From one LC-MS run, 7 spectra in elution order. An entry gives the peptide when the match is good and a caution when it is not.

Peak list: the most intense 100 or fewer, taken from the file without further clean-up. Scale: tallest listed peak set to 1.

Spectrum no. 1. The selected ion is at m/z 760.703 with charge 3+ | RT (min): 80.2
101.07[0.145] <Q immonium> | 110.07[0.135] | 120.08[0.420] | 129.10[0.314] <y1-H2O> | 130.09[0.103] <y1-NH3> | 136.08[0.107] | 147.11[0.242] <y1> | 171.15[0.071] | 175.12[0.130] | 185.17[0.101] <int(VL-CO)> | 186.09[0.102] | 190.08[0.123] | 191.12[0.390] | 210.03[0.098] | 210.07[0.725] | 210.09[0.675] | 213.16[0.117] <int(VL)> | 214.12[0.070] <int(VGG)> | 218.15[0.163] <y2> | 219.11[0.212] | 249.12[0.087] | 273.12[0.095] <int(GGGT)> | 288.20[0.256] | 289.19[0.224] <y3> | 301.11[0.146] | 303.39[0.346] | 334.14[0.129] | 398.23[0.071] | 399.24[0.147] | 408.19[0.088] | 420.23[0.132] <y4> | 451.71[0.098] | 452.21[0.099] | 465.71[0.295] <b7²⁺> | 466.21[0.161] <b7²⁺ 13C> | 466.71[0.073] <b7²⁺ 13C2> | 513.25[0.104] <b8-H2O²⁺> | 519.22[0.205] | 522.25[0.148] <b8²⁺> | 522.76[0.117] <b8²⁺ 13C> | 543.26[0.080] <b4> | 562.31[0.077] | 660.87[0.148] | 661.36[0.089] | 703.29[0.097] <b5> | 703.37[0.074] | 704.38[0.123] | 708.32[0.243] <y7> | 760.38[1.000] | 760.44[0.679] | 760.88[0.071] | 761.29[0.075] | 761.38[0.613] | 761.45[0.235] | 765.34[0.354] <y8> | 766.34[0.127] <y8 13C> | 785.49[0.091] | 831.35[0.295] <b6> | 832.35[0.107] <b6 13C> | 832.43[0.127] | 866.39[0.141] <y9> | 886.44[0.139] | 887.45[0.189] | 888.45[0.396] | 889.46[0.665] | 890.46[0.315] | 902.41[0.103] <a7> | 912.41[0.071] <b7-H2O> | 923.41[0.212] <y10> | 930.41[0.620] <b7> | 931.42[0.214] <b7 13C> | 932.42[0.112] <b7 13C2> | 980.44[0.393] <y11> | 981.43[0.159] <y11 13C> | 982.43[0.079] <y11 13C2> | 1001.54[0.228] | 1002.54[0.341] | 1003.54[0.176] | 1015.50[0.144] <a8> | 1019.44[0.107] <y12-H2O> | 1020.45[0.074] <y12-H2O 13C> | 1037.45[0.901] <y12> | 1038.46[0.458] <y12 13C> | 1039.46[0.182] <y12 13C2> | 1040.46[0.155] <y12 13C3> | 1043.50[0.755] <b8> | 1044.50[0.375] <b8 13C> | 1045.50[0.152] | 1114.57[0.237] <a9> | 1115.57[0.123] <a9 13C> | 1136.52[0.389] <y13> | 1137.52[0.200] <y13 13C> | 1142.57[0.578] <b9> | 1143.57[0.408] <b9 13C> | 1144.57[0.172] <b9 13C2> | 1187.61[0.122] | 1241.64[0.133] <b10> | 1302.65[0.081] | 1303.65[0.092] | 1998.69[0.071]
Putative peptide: ERQEC(+57.02)QVLVVGGGTGGC(+57.02)AMAAK isolated at M+2
How sure: firm

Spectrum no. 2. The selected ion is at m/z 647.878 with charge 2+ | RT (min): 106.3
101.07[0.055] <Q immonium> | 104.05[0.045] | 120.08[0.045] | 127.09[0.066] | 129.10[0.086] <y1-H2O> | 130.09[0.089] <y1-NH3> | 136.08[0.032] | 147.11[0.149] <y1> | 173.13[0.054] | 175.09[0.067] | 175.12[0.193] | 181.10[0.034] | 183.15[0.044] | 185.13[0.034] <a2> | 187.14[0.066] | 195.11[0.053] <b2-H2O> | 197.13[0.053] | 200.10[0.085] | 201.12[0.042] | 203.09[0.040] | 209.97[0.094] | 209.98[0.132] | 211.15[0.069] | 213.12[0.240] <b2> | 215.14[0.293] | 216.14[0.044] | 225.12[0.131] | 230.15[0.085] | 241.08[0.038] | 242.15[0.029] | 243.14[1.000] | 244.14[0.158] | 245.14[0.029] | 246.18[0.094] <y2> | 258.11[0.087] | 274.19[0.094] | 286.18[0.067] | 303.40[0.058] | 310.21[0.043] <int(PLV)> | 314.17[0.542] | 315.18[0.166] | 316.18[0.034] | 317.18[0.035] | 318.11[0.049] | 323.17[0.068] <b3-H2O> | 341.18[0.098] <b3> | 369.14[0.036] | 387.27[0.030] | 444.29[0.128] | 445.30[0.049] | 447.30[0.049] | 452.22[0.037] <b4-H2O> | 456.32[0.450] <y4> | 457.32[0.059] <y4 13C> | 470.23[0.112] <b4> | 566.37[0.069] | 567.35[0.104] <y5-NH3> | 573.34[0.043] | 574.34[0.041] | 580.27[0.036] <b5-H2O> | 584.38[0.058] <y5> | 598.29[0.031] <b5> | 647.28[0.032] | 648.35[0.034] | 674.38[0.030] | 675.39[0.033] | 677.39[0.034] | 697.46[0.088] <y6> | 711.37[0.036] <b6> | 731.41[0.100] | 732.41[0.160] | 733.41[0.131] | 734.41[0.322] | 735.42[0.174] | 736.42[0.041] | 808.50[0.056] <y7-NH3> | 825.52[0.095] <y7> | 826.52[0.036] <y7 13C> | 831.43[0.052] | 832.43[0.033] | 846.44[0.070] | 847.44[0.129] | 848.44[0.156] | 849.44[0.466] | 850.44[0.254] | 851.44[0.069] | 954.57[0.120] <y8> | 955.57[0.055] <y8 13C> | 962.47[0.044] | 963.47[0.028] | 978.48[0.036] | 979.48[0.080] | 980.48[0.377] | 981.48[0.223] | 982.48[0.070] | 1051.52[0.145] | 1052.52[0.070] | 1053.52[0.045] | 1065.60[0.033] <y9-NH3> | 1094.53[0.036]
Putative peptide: (+27.99)-LAQEQIQPLVK
How sure: fair

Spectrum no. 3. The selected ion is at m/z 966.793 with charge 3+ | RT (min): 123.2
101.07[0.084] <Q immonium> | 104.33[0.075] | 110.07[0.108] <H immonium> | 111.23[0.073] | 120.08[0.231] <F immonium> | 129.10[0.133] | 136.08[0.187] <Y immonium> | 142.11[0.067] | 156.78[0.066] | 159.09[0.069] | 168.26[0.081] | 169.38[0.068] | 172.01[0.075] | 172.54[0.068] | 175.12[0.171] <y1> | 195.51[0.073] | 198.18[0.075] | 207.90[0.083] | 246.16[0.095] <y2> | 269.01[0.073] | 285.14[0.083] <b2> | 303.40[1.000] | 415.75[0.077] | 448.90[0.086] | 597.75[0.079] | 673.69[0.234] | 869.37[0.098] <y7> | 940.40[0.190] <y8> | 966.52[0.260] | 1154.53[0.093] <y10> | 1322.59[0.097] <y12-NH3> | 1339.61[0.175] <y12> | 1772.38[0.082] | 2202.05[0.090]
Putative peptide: HFTAGIDLNDM(+15.99)INVGQTLAETDDYAR isolated at M+2
How sure: good

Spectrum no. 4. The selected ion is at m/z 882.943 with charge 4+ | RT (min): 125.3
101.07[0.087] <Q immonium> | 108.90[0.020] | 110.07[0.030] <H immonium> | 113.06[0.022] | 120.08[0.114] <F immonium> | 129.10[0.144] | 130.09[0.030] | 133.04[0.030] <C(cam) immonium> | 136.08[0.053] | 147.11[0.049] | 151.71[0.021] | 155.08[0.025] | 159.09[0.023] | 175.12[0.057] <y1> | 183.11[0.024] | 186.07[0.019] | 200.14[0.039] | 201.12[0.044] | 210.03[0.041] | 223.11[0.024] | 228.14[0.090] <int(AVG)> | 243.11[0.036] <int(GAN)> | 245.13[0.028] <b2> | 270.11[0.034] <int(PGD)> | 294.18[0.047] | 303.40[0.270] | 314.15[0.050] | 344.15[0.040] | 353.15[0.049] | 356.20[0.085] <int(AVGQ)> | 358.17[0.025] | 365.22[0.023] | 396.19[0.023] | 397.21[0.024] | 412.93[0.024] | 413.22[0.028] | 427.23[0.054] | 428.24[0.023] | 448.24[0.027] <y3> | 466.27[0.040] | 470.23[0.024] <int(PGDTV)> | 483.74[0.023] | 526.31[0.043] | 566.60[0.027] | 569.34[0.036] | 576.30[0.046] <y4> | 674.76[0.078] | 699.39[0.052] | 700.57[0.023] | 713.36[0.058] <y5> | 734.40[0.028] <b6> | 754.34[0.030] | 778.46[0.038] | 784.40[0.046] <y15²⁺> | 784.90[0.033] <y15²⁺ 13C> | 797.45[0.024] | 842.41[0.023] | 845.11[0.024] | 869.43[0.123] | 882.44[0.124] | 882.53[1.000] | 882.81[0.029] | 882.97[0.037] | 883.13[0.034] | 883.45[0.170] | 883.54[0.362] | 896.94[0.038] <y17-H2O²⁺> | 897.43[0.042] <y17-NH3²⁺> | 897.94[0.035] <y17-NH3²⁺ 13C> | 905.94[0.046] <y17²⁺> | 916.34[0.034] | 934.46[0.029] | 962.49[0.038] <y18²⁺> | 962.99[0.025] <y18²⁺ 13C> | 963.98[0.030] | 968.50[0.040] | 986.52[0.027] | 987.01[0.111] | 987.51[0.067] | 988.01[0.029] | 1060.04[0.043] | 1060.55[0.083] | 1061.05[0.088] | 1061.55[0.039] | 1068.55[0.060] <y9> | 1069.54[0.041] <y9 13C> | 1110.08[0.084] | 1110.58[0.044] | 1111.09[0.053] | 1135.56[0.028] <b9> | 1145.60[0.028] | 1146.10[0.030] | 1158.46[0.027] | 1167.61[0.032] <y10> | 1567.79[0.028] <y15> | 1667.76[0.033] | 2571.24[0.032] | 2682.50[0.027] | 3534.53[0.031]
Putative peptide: MLKDFVQLC(+57.02)PGDTVIQN(+0.98)GANSAVGQAVHQLC(+57.02)R isolated at M+1
How sure: good

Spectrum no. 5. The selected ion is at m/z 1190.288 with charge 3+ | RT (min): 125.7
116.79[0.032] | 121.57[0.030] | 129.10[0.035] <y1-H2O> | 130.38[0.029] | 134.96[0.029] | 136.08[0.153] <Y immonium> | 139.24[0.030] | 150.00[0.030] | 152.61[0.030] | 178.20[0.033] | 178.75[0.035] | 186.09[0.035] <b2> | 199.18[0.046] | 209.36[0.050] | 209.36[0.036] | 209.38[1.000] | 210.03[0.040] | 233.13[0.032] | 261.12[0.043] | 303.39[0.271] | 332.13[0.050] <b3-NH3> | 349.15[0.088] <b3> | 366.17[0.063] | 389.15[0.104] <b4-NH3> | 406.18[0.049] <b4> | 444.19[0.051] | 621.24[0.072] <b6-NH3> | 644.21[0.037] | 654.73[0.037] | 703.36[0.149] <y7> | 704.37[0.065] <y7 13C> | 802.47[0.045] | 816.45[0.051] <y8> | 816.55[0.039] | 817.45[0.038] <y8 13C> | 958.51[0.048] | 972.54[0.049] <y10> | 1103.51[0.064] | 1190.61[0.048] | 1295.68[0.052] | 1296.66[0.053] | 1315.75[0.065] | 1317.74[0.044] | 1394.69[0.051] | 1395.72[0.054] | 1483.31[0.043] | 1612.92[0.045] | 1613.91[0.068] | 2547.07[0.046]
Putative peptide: QGYGMTEASPVVLLTPEGNKVYASTGVLPASTEAK isolated at M+3
How sure: tentative

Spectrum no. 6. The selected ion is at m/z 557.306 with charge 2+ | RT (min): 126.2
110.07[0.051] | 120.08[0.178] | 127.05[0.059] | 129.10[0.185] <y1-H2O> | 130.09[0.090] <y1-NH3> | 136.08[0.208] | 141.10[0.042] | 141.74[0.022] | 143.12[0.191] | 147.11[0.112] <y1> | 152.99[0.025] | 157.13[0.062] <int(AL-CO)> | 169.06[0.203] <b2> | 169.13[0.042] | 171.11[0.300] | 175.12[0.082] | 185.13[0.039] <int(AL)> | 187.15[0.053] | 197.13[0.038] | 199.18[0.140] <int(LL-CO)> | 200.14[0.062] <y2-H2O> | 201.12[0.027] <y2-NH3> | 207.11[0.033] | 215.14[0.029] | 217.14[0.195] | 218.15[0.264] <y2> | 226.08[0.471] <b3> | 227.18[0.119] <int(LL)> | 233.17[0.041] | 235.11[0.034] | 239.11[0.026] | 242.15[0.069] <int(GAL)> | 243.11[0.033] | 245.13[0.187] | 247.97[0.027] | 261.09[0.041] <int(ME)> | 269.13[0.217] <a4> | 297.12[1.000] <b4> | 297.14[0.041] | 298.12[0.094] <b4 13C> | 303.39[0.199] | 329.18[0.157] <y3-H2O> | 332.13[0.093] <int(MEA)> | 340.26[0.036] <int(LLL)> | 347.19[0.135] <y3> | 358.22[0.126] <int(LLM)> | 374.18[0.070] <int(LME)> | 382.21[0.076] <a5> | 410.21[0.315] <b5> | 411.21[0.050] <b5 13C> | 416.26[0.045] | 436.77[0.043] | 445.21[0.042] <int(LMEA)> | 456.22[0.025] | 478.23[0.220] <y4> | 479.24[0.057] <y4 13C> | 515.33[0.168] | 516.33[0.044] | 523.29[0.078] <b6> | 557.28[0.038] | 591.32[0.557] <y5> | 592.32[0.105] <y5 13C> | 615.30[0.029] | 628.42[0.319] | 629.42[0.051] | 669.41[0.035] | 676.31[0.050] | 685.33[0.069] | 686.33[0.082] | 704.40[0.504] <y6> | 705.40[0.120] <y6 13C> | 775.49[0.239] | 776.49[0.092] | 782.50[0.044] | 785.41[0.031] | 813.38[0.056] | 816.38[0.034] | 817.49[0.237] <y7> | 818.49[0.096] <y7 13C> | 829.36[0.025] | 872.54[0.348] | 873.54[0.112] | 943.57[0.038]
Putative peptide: AD(-18.01)GALLLMEAK
How sure: good

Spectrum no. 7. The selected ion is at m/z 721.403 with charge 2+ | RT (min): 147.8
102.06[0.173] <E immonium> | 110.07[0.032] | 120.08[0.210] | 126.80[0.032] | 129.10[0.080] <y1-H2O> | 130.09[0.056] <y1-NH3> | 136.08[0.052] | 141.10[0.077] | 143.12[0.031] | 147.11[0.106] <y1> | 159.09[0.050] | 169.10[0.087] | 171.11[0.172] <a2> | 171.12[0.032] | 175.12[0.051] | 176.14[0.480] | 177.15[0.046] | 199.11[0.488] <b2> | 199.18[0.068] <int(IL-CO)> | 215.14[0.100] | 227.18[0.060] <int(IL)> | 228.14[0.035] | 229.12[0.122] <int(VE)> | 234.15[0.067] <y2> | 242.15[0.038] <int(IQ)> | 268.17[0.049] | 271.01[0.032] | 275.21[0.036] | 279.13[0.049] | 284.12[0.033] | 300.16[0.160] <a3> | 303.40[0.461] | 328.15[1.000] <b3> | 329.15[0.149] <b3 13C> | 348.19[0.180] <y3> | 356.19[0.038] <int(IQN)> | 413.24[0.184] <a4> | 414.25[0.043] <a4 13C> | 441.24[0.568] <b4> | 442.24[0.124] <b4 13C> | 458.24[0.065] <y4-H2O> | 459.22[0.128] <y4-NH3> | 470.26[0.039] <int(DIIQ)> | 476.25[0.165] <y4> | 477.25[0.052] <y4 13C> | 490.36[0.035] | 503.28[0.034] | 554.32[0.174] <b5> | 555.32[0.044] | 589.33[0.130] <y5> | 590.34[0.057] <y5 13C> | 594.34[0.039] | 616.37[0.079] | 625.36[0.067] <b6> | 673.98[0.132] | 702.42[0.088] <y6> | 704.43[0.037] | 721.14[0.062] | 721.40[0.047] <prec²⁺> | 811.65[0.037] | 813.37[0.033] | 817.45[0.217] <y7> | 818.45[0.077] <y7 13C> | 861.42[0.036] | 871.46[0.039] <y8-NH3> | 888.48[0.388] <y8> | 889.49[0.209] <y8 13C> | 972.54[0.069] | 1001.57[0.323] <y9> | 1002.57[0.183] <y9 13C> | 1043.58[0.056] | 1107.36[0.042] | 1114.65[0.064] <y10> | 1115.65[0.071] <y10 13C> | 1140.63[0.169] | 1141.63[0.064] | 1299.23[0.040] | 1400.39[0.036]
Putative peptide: (+27.99)-AVEILADIIQNSK
How sure: good

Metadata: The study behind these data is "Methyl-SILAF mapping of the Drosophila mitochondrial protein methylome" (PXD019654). Species sampled: Drosophila melanogaster. Proteins were subjected to digestion with trypsin. Peptides were fragmented with HCD.